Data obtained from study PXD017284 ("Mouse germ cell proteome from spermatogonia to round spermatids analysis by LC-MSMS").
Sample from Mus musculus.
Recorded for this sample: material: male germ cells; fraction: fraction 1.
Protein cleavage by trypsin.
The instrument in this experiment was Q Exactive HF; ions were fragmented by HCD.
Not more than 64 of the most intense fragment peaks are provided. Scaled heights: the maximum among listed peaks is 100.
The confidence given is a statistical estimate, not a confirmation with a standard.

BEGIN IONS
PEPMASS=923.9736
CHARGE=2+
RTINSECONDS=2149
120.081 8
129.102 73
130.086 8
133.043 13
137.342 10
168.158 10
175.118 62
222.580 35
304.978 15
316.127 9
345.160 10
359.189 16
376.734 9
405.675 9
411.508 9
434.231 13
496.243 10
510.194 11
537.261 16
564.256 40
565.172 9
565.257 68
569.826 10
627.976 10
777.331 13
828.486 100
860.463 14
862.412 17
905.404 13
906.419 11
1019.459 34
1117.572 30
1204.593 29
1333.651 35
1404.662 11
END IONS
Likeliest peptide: KLSNAESSSDPAILSTAR
Certainty: good
Mods: none
Theoretical neutral mass: 1845.9432 Da
Intensity explained: 40%
Bonds covered: 7 of 17
From protein: CST complex subunit STN1 (Stn1, Q8K2X3)
Precursor neutral mass: 1845.933 Da
Assignments:
m/z 175.12: y1
m/z 434.23: y4
m/z 828.49: y8
m/z 1019.46: b10
m/z 1117.57: y11
m/z 1204.59: y12
m/z 1333.65: y13
m/z 1404.66: y14